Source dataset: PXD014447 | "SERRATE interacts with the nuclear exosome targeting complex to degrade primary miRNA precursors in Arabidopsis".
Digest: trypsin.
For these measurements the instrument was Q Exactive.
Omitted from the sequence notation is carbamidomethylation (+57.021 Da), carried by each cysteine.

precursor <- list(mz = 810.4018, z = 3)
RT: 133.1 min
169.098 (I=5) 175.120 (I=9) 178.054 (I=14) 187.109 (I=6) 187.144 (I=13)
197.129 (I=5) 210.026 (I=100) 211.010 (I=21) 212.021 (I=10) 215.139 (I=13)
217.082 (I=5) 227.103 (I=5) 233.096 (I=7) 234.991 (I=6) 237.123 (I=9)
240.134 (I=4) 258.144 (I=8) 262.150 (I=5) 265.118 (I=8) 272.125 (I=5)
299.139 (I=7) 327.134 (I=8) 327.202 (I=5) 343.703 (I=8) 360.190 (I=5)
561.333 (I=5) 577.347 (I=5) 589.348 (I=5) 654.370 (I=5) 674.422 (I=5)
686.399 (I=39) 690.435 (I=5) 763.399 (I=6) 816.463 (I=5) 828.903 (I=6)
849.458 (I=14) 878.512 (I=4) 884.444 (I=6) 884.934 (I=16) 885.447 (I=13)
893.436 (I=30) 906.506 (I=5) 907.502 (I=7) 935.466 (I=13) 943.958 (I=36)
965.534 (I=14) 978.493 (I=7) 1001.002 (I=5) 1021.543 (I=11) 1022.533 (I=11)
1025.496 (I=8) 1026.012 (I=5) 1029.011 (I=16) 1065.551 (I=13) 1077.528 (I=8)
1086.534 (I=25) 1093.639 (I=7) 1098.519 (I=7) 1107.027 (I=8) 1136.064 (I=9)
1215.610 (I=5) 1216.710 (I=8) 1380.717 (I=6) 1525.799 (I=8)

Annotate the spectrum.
{"y1": 175.120, "b3-18": 240.134, "b3": 258.144, "y2": 262.150, "internal-VDG": 272.125, "y5": 561.333, "y6": 674.422, "y14^2+": 763.399, "y15^2+": 828.903, "y8": 878.512, "y16-18^2+": 884.444, "y16-17^2+": 884.934, "y16^2+": 893.436, "y17-17^2+": 935.466, "y17^2+": 943.958, "y9": 965.534, "y19^2+": 1029.011, "y20-18^2+": 1077.528, "y20^2+": 1086.534, "y10": 1093.639, "y21^2+": 1136.064, "y14": 1525.799}

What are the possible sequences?
SAVDGLTEMSESEKSGFISLVSR
Certainty: 99%